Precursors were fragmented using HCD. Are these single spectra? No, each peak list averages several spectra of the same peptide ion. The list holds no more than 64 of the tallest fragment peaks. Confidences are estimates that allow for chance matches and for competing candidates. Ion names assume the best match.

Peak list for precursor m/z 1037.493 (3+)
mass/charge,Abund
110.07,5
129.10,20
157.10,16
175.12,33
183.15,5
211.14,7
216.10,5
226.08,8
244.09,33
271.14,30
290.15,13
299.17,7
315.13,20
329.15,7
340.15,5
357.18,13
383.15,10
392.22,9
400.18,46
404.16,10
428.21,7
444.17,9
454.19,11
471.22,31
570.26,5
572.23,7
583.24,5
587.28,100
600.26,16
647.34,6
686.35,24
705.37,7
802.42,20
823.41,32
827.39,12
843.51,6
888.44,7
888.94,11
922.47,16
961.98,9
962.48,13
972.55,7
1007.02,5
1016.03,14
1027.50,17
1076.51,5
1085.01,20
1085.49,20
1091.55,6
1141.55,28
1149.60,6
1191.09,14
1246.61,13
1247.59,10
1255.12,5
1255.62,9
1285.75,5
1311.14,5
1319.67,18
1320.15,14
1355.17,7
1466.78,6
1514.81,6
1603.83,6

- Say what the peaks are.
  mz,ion
110.07,H immonium
175.12,y1+
290.15,y2+
315.13,int(NEA)
329.15,int(AEQ)
340.15,b3-NH3+
357.18,b3+
428.21,b4+
444.17,int(NEAE)
587.28,y5+
686.35,y6+
802.42,y14++
823.41,y7+
888.44,y16++
888.94,y16++ M+1
922.47,y8+
1149.60,y10+
1466.78,y13+
1603.83,y14+

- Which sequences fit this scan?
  {"LNEAEQVLDMF[+44.9851]GDHFGLNIVHVPAEDR": "almost certain, 99%"}

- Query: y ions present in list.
  y1, y2, y5, y6, y7, y8, y10, y13, y14 and y16.

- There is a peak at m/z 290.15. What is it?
  m/z 290.15 is due to y2+, that is, the last 2 residues (DR), charge 1+.